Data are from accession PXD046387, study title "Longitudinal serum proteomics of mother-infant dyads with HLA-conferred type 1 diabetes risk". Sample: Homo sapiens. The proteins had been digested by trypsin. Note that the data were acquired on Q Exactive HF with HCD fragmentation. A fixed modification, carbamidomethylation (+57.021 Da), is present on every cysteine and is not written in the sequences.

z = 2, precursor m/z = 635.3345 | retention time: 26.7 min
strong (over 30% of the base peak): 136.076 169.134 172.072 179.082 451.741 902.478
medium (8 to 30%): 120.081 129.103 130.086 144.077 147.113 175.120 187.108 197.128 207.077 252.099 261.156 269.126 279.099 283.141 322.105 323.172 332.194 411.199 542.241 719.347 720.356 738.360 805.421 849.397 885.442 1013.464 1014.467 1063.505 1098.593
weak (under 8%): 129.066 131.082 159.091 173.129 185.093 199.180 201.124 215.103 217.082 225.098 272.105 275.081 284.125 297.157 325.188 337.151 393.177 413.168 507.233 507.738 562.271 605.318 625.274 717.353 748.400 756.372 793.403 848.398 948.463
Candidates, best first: {"[Carbamyl]-QPVPGQQMTLK": 0.90}
Formula: C54H92N16O17S | Theoretical neutral mass: 1268.6547 Da | Mass error: -0.2 ppm | Explained intensity: 39% | From protein: Complement C3 (C3, P01024) | Organism: Homo sapiens | Observed mass: 1268.654 Da
Assignments: y8 at 902.478, b1 at 172.072, y8(2+) at 451.741, y1-H2O at 129.103, a1 at 144.077, y1 at 147.113, b2 at 269.126, y1-NH3 at 130.086, y10 at 1098.593, b2-NH3 at 252.099, int PGQQ at 411.199, y7 at 805.421, y8-NH3 at 885.442, int PGQ at 283.141, int PGQQM at 542.241, y6 at 748.400